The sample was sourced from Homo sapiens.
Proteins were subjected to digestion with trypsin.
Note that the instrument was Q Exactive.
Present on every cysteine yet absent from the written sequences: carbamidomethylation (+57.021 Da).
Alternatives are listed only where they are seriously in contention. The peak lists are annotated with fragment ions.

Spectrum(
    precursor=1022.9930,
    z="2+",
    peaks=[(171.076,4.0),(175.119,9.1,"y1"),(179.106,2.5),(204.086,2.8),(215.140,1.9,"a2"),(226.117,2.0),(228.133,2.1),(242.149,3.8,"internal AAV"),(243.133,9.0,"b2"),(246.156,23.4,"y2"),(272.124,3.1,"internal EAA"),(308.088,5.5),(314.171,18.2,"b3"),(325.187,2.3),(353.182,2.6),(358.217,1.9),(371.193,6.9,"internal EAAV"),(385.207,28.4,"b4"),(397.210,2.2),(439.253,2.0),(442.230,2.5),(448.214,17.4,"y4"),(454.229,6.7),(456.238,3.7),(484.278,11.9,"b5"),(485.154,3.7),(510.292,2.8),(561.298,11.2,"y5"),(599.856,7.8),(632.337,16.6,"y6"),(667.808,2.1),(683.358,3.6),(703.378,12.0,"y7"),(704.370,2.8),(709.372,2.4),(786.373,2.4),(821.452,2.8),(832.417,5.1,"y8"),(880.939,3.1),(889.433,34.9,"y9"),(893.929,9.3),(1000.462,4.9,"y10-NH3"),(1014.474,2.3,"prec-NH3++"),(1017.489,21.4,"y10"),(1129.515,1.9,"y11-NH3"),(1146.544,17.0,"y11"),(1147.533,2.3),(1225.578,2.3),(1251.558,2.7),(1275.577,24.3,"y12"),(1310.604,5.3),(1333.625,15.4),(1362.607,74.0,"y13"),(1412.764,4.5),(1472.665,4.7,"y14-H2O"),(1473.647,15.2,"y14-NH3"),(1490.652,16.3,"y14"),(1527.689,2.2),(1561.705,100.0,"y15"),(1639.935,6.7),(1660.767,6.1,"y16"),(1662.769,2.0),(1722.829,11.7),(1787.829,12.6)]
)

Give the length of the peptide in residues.
Residue count: 20.

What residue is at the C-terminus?
R, arginine.

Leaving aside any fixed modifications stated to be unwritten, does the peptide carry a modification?
Yes, as follows: deamidation on Q10.

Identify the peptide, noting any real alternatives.
1) LEAAVAQSEQ[Deamidated]QGEAALSDAR (98%)

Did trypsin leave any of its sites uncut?
It has none.

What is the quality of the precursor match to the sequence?
theoretical_mz=1022.9927; error=+0.3 ppm.